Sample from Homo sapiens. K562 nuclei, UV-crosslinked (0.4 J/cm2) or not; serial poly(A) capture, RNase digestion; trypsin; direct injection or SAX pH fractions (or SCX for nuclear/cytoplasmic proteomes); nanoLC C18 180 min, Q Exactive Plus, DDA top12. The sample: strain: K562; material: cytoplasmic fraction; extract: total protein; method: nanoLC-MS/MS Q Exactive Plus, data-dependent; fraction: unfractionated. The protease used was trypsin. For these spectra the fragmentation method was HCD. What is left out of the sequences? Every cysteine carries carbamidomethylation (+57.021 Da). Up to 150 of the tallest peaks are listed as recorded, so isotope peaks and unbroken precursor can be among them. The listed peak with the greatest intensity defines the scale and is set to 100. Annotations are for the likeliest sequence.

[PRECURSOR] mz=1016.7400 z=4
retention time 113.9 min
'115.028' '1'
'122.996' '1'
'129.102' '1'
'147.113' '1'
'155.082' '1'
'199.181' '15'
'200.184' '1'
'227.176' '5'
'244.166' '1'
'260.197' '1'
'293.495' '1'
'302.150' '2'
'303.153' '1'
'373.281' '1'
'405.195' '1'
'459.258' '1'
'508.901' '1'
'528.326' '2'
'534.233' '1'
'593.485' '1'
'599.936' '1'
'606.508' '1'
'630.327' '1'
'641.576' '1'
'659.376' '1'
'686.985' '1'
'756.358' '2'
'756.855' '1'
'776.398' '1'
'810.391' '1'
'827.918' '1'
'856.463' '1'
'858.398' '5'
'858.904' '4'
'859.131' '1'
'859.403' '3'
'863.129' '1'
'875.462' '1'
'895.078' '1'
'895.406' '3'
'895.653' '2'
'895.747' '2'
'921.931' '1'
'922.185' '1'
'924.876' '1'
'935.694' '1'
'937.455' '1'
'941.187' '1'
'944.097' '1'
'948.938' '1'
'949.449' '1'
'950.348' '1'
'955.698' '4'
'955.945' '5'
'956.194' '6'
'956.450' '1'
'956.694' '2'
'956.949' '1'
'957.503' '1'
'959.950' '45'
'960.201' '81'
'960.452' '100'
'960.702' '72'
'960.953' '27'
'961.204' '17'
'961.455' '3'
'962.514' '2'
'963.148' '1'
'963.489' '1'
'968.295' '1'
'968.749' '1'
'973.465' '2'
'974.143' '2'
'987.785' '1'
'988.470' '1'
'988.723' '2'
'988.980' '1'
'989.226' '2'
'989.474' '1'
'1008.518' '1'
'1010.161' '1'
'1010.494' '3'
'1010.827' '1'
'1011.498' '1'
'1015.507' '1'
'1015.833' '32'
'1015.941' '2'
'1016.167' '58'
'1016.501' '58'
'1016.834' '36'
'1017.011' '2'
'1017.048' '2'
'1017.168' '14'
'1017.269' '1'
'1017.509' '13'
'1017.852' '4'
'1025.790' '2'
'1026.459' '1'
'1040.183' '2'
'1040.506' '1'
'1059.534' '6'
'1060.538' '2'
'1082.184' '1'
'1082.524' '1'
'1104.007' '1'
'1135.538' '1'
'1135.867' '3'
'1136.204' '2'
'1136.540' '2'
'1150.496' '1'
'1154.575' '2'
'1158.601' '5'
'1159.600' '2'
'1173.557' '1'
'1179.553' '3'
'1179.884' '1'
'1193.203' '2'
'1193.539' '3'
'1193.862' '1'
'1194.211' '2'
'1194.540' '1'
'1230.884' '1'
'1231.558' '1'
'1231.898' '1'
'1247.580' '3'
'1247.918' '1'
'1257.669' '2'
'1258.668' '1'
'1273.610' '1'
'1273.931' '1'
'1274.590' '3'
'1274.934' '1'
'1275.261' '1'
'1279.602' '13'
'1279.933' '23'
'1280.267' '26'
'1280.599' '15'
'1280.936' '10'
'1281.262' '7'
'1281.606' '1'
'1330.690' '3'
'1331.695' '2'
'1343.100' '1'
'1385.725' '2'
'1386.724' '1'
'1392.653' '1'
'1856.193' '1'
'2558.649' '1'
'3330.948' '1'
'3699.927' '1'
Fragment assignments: 147.113 -> y1+, 260.197 -> y2+, 373.281 -> y3+, 1154.575 -> y9+, 1135.867 -> y30+++, 1179.553 -> y31+++, 1247.580 -> y33+++, 960.201 -> y34++++, 988.470 -> y35++++, 227.176 -> b2+, 129.102 -> y1-H2O+, 199.181 -> a2+, 200.184 -> a2+ isotope, 960.452 -> y34++++ isotope, 960.702 -> y34++++ 2nd isotope, 960.953 -> y34++++ 3rd isotope, 988.723 -> y35++++ isotope, 988.980 -> y35++++ 2nd isotope, 989.226 -> y35++++ 3rd isotope, 1136.204 -> y30+++ isotope, 1136.540 -> y30+++ 2nd isotope, 1179.884 -> y31+++ isotope, 1247.918 -> y33+++ isotope
Best hit: IIPGFMCQGGDFTRHN(+0.98)GTGGKSIYGEKFEDENFILK
Posterior probability: 50%
Other candidates: IIPGFMCQ(+0.98)GGDFTRHNGTGGKSIYGEKFEDENFILK (prob. 5%)
Positional isomers that this scan does not fully resolve.
Observed mass: 4062.931 Da